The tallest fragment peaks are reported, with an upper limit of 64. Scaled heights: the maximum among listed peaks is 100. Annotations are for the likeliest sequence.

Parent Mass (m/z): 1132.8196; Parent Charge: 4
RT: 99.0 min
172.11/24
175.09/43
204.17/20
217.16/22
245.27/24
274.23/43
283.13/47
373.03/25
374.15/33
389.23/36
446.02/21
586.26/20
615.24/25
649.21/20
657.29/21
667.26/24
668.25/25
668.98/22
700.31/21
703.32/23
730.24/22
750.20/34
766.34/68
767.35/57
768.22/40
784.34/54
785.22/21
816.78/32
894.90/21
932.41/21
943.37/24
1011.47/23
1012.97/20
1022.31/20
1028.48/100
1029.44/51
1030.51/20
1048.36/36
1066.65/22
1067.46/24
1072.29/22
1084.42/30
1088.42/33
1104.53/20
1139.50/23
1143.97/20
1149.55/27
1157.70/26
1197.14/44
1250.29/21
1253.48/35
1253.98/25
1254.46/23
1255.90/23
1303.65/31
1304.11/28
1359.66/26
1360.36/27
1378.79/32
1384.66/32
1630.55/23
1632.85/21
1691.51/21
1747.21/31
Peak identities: -
Candidate: not identified

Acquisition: enzyme=trypsin. Note that fragmentation was by HCD. Fragment m/z values are accurate only to about 0.5.